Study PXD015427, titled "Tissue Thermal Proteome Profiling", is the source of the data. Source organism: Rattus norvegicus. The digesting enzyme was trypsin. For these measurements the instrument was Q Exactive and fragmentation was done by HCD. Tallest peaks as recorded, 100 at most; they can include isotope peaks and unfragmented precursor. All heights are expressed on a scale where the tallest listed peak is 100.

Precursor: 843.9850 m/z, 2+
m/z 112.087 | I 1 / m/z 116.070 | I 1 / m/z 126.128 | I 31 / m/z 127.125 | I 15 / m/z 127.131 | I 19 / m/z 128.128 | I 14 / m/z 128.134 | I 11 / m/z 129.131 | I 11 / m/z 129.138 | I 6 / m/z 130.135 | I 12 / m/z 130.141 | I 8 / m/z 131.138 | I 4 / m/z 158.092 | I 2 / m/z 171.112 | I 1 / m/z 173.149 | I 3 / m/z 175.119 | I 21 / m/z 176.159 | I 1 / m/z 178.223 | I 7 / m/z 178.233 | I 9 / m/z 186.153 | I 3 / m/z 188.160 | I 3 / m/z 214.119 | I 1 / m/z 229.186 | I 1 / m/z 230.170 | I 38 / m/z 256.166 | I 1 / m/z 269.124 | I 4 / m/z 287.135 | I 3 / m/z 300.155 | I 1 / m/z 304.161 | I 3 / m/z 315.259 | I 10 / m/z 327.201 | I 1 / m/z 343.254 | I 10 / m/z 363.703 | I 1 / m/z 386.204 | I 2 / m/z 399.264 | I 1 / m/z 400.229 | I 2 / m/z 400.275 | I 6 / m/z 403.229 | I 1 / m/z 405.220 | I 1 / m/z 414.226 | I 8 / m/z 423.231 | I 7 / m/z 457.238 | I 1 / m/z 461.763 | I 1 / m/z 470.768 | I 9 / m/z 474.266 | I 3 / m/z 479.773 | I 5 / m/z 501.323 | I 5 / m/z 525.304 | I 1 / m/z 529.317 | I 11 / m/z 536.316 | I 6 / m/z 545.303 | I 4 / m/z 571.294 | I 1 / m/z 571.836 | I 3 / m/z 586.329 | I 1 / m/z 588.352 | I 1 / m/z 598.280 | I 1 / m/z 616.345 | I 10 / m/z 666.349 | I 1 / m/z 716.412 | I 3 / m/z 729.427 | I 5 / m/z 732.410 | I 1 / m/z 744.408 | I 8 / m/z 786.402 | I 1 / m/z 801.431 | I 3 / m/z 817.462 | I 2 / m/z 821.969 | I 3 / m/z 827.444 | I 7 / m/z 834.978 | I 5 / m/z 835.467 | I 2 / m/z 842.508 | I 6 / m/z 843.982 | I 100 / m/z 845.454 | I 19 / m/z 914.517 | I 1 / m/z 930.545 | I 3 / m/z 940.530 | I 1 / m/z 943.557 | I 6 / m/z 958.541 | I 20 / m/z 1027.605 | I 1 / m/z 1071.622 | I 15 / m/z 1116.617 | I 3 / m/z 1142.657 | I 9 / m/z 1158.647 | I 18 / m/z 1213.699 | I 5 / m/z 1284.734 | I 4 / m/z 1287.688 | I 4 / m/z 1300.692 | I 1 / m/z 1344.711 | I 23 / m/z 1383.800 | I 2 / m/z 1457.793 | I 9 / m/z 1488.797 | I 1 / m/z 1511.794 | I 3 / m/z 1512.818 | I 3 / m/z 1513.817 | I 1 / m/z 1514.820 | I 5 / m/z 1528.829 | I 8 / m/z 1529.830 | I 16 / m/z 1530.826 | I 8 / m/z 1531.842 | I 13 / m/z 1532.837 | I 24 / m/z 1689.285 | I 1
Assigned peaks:
175.119	y1 +R
304.161	y2 +E
403.229	y3 +V
474.266	y4 +A
545.303	y5 +A
729.427	y7 +LA
943.557	y9 +TL
536.316	y10 2+ +Q
1158.647	y11 +S
1287.688	y12 +E
1344.711	y13 +G
343.254	b1 +[TMT6plex]-L
400.275	b2 +G
529.317	b3 +E
616.345	b4 +S
744.408	b5 +Q
958.541	b7 +TL
1071.622	b8 +L
1142.657	b9 +A
1213.699	b10 +A
1284.734	b11 +A
1383.800	b12 +V
158.092	y1-NH3
287.135	y2-NH3
386.204	y3-NH3
457.238	y4-NH3
827.444	b6-H2O
940.530	b7-H2O
315.259	a1
501.323	a3
588.352	a4
716.412	a5
930.545	a7
834.978	parent-H2O 2+
835.467	parent-NH3 2+
843.982	parent 2+
171.112	internal AV
214.119	internal AAA
256.166	internal LAA
300.155	internal AVE
327.201	internal LAAA
112.087	R-NH3 immonium
230.170	intact tag
126.128	tag reporter
127.125	tag reporter
127.131	tag reporter
128.128	tag reporter
128.134	tag reporter
129.131	tag reporter
129.138	tag reporter
130.135	tag reporter
130.141	tag reporter
131.138	tag reporter
Candidate: [TMT6plex]-LGESQTLLAAAVER
Posterior probability: 0.99
Close rivals: -
Modifications: a TMT 6/10/11-plex tag on the N-terminus
Elemental formula: C70[13C]4H128N19[15N]O24
Calculated monoisotopic mass: 1685.9515 Da
Backbone bonds with an ion: 12 of 13
Species: Rattus norvegicus
Observed mass: 1685.955 Da